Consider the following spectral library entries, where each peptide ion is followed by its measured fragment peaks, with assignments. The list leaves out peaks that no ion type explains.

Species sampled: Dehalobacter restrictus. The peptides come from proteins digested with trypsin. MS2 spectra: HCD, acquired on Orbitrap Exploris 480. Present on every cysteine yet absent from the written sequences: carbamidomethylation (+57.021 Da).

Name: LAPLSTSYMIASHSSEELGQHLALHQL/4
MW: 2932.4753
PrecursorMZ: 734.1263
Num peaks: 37
110.07 536 imm. H
136.08 179 imm. Y
157.13 370 a2
183.15 999 int PL-CO
185.13 271 b2
189.09 65 int ST
201.12 94 int LS
211.14 410 int PL
242.15 294 y2-H2O
243.13 180 y2-NH3
260.16 127 y2
282.18 63 b3
298.18 156 int PLS
397.22 191 y3
416.25 80 y7++
510.30 67 y4
581.34 144 y5
688.09 78 y25++++
688.35 169 y25++++ isotope
688.60 143 y25++++ 2nd isotope
694.42 119 y6
747.36 78 b21+++
781.41 70 y14++
784.39 73 y21+++
831.49 117 y7
841.41 116 y15-NH3++
847.08 183 y23+++
849.93 99 y15++
884.78 62 y24+++
893.45 178 y16++
920.46 82 y17-NH3++
928.97 256 y17++
977.00 65 y18-NH3++
985.51 202 y18++
1051.03 120 y19++
1176.08 70 y21++
1270.12 66 y23++
Certainty: 99%

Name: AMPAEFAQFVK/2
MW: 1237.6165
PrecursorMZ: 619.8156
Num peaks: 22
120.08 407 imm. F
129.10 280 y1-H2O
130.09 208 y1-NH3
147.11 429 y1
175.09 726 a2
203.08 163 b2
246.18 135 y2
298.14 398 int PAE
347.17 164 int FAQ
393.25 208 y3
445.21 157 int PAEF
494.24 81 int FAQF
516.25 135 int PAEFA
518.78 648 y9++
521.31 139 y4
592.35 282 y5
644.30 289 int PAEFAQ
739.41 487 y6
850.45 110 y7-H2O
868.46 821 y7
939.49 999 y8
1036.55 613 y9
Certainty: 99%

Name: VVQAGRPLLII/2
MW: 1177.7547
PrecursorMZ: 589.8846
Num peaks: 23
132.10 209 y1
171.15 999 a2
183.15 46 int PL-CO
199.14 367 b2
211.14 73 int PL
227.18 74 y2-H2O
228.13 78 int VQ
245.19 212 y2
324.23 58 int PLL
327.20 173 b3
413.23 60 int QAGR
611.36 107 b6
781.53 400 y7
793.50 54 a8
821.50 189 b8
852.57 692 y8
906.59 297 a9
934.58 806 b9
963.60 174 y9-NH3
980.62 934 y9
1019.67 114 a10
1047.66 107 b10
1079.70 69 y10
Certainty: 99%

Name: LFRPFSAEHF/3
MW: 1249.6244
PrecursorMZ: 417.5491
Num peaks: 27
110.07 999 imm. H
112.09 20 imm. R-NH3
120.08 491 imm. F
166.09 53 y1
217.13 24 int PF-CO
233.17 90 a2
245.13 21 int PF
249.10 40 int EH-H2O
261.16 37 b2
267.11 56 int EH
285.13 52 y2-H2O
303.15 254 y2
304.18 110 int FR
425.18 23 int SAEH
432.19 33 y3
486.74 151 y8-H2O++
495.74 126 y8++
503.22 34 y4
532.24 25 int PFSAE
548.30 21 int FRPF
560.27 37 y9-H2O++
569.28 242 y9++
590.26 60 y5
669.30 26 int PFSAEH
834.38 76 y7
920.50 25 a8
948.49 22 b8
Certainty: 99%

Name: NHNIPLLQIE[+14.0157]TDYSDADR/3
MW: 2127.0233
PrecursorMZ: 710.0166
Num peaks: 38
110.07 102 imm. H
136.08 386 imm. Y
175.12 527 y1
183.15 95 int IP-CO
199.18 421 int LL-CO
211.14 88 int IP
214.15 90 int LQ-CO
227.18 156 int LL
229.15 114 int IE[+14.0157]-CO
242.15 298 int LQ
252.11 333 b2
257.15 83 int IE[+14.0157]
288.65 174 b5++
345.19 82 b6++
361.18 345 y3
366.15 301 b3
401.73 198 b7++
451.24 88 a4
452.29 122 int PLLQ
462.21 117 b4-NH3
465.76 167 b8++
476.21 131 y4
479.24 926 b4
563.24 371 y5
576.29 100 b5
672.35 96 b6-NH3
689.37 953 b6
726.30 682 y6
785.44 95 b7-NH3
802.46 371 b7
841.33 492 y7
913.48 99 b8-NH3
930.52 675 b8
942.38 999 y8
1043.60 140 b9
1067.43 177 y9-H2O
1085.44 873 y9
1198.52 433 y10
Certainty: 90%

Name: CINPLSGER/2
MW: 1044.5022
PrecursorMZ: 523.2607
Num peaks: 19
133.04 224 a1
158.09 44 y1-NH3
175.12 225 y1
183.11 67 int LS-H2O
201.12 92 int LS
212.10 29 int NP
246.13 999 a2
274.12 209 b2
329.68 60 y6++
361.18 40 y3
388.16 88 b3
448.22 113 y4
561.30 73 y5
641.33 35 y6-NH3
658.35 787 y6
754.39 43 y7-H2O
755.37 75 y7-NH3
772.39 833 y7
885.48 43 y8
Certainty: 99%